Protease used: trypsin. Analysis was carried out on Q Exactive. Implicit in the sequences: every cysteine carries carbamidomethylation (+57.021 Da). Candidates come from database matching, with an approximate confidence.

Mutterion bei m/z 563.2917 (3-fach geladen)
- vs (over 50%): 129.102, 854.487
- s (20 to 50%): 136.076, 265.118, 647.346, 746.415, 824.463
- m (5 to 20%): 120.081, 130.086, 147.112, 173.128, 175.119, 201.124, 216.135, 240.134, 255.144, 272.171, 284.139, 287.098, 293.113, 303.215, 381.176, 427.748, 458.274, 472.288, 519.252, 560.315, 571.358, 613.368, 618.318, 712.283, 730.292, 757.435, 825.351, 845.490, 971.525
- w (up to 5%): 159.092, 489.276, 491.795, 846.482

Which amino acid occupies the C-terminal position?
K (lysine).

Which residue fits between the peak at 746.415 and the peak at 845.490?
The spacing comes out at 99.075. That corresponds to valine (V), residue mass 99.068.

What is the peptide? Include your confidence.
QDSINGDIVVSAADRK
How sure: 0.99

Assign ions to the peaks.
147.112,y1
303.215,y2
489.276,y4
560.315,y5
647.346,y6
746.415,y7
845.490,y8
730.292,b7
129.102,y1-H2O
130.086,y1-NH3
712.283,b7-H2O